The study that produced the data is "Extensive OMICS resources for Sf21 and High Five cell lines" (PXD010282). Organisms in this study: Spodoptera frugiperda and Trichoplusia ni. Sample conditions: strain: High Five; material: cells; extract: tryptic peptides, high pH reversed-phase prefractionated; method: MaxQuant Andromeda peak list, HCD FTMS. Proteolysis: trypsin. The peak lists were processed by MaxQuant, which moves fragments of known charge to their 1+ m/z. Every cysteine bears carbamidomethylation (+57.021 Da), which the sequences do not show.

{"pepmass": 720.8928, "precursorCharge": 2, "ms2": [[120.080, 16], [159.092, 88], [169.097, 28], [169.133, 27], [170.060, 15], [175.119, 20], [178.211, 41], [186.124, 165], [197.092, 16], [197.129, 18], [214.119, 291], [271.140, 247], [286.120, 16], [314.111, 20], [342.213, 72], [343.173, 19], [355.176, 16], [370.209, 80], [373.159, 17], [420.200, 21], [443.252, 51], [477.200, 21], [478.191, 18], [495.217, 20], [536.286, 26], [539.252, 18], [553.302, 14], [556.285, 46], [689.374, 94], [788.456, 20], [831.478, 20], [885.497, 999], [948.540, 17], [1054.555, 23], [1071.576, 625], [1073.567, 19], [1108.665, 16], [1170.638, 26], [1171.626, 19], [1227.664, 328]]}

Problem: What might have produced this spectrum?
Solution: NVGVWPVGIVGGMR
Estimated confidence: 99%

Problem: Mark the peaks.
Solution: 159.092 Imm-W | 169.133 internal-PV-28 | 175.119 y_1 | 186.124 a_2 | 197.092 b_2-17 | 197.129 internal-PV | 214.119 b_2 | 271.140 b_3 | 342.213 a_4 | 370.209 b_4 | 420.200 y_4 | 443.252 y_9^2+ | 536.286 y_10^2+ | 539.252 b_5-17 | 556.285 b_5 | 689.374 y_7 | 788.456 y_8 | 885.497 y_9 | 1054.555 y_10-17 | 1071.576 y_10 | 1170.638 y_11 | 1227.664 y_12

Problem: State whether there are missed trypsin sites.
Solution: None.